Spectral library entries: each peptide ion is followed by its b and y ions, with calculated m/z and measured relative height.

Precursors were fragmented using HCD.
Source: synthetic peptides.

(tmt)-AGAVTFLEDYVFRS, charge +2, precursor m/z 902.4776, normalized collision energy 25
262.151|40 <y2>
301.207|280 <b1>
358.229|90 <b2>
409.219|70 <y3>
429.266|240 <b3>
508.288|40 <y4>
528.334|330 <b4>
629.382|170 <b5>
671.351|999 <y5>
776.450|120 <b6>
786.378|180 <y6>
849.956|330 <b13++>
889.534|110 <b7>
915.421|50 <y7>
1018.577|120 <b8>
1028.505|40 <y8>
1133.604|480 <b9>
1175.573|50 <y9>
1276.621|90 <y10>
1375.689|40 <y11>
1395.736|30 <b11>
1503.748|50 <y13>

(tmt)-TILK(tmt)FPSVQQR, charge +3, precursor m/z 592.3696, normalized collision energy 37
175.119|739 <y1>
303.178|80 <y2>
331.218|340 <b1>
357.698|40 <y6++>
431.236|100 <y3>
444.302|310 <b2>
457.826|789 <b4++>
530.305|70 <y4>
531.360|999 <b5++>
557.386|450 <b3>
609.861|250 <y8++>
617.337|120 <y5>
623.402|819 <b7++>
666.404|370 <y9++>
672.936|599 <b8++>
714.389|859 <y6>
722.945|450 <y10++>
736.966|609 <b9++>
800.995|500 <b10++>
861.458|450 <y7>
1218.716|70 <y8>

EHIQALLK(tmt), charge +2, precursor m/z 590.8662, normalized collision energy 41
267.109|999 <b2>
376.276|529 <y1>
380.193|300 <b3>
489.360|350 <y2>
508.251|20 <b4>
579.289|30 <b5>
602.444|200 <y3>
673.481|270 <y4>
801.540|190 <y5>
914.624|90 <y6>

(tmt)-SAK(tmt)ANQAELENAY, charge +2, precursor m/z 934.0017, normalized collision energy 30
182.081|20 <y1>
253.118|20 <y2>
317.202|30 <b1>
367.161|30 <y3>
388.239|20 <b2>
496.204|10 <y4>
529.822|120 <b6++>
565.340|180 <b7++>
609.288|10 <y5>
629.861|739 <b8++>
686.403|500 <b9++>
745.497|50 <b3>
750.925|849 <b10++>
807.946|999 <b11++>
816.534|40 <b4>
843.465|789 <b12++>
930.577|50 <b5>
1058.636|70 <b6>
1129.673|70 <b7>
1258.716|130 <b8>
1371.800|70 <b9>
1479.764|10 <y11>
1500.842|80 <b10>
1550.801|10 <y12>

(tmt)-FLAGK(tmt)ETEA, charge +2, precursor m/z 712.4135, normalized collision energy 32
377.239|450 <b1>
488.323|130 <b5++>
490.323|330 <b2>
552.845|440 <b6++>
561.360|240 <b3>
603.368|350 <b7++>
618.381|40 <b4>
667.890|999 <b8++>
806.446|50 <y5>
863.467|300 <y6>
934.504|370 <y7>
1047.588|330 <y8>

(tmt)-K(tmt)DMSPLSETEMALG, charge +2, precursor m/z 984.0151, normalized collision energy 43
189.123|143 <y2>
587.428|587 <b1>
609.352|904 <b7++>
673.873|999 <b8++>
702.455|904 <b2>
724.397|460 <b9++>
788.918|270 <b10++>
833.496|397 <b3>
920.528|650 <b4>
1130.664|222 <b6>